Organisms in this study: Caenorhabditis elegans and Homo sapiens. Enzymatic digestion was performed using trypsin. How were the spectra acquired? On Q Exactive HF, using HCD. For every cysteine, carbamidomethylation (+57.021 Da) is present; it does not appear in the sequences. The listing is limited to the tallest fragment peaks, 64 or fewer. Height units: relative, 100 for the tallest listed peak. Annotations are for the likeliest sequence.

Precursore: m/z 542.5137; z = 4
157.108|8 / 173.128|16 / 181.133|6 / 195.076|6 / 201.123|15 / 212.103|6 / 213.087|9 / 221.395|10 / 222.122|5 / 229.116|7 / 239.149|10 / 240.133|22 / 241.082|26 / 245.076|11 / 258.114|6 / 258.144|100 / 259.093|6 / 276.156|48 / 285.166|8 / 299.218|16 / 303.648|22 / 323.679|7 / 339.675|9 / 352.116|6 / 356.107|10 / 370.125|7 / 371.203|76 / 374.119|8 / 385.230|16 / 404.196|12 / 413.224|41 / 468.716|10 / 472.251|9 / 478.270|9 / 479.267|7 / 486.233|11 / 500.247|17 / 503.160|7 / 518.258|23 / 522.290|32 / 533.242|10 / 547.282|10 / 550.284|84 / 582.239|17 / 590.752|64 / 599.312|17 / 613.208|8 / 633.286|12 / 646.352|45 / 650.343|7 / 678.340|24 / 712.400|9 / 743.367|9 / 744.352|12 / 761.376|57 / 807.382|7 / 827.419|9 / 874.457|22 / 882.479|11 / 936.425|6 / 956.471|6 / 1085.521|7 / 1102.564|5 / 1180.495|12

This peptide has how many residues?
It has 17 residues.

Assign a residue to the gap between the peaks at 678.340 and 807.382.
The gap equals 129.042 and corresponds to glutamate (E), which has a residue mass of 129.043.

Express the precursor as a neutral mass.
Neutral mass: 2166.026 Da; formula: (m/z − 1.00728) × 4.

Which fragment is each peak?
ion	m/z
y2+	276.156
y4+	547.282
y5+	646.352
y5++	323.679
y6+	761.376
y7+	874.457
y9+	1102.564
b2+	285.166
b3+	413.224
b4+	550.284
b5+	678.340
b5++	339.675
b6+	807.382
b6++	404.196
b7+	936.425
b7++	468.716
b8++	533.242
b9+	1180.495
b9++	590.752
y2-H2O+	258.144
y6-H2O+	743.367
y6-NH3+	744.352
b9-NH3++	582.239
a3+	385.230
a4+	522.290
a5+	650.343
int(DI-CO)	201.123
int(DI)	229.116
int(EE-H2O)	241.082
int(ED)	245.076
int(EE)	259.093
int(EED-H2O)	356.107
int(DVR)	371.203
int(EED)	374.119
int(DVRD)	486.233
int(VRDE)	500.247
int(EEED)	503.160

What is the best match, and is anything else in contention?
RQQHQEEEDILDVRDEK (prob. 99%)

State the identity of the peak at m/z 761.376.
m/z 761.376 = y6+; the last 6 residues (DVRDEK), charge 1+.